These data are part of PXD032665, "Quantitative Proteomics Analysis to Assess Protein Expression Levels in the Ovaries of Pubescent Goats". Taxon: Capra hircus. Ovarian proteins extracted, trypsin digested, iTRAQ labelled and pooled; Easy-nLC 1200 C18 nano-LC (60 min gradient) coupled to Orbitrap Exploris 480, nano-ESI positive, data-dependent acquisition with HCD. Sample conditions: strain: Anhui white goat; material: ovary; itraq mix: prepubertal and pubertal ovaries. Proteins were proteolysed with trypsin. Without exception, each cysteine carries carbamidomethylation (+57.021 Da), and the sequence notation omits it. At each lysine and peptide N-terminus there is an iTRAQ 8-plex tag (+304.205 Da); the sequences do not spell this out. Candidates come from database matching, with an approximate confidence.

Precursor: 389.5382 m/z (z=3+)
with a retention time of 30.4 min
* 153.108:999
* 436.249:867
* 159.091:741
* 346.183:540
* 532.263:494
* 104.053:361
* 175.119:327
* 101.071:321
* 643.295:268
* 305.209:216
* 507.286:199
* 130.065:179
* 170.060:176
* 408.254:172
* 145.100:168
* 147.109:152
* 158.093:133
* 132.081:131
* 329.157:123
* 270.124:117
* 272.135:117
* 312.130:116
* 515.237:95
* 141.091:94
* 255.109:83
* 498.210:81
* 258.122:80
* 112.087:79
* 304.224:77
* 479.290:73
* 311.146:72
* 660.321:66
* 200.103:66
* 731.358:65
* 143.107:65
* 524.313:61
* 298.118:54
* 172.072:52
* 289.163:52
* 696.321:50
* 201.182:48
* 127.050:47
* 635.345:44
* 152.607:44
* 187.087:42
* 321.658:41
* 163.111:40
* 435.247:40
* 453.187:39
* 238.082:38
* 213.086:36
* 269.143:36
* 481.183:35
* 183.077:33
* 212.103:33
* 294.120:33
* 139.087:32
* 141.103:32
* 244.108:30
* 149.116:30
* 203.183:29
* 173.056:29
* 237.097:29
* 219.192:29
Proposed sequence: MAQWGNR, 99%
Modifications: only the fixed ones; Chemical formula: C43[13C]7H79N16[15N]O13S; Share of listed intensity explained: 59%; Bonds covered: 6 of 6; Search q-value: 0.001; Precursor neutral mass: 1165.593 Da
Fragment matches: 436.25: b1; 159.09: imm(W); 346.18: y3; 532.26: y4; 104.05: imm(M); 175.12: y1; 101.07: imm(Q); 643.30: y5-NH3; 507.29: b2; 408.25: a1; 158.09: y1-NH3; 329.16: y3-NH3; 272.14: y2-NH3; 515.24: y4-NH3; 258.12: y4-NH3^2+; 112.09: imm(R-NH3); 479.29: a2; 660.32: y5; 200.10: int(AQ); 731.36: y6; 172.07: int(GN); 289.16: y2; 635.35: b3; 244.11: int(WG)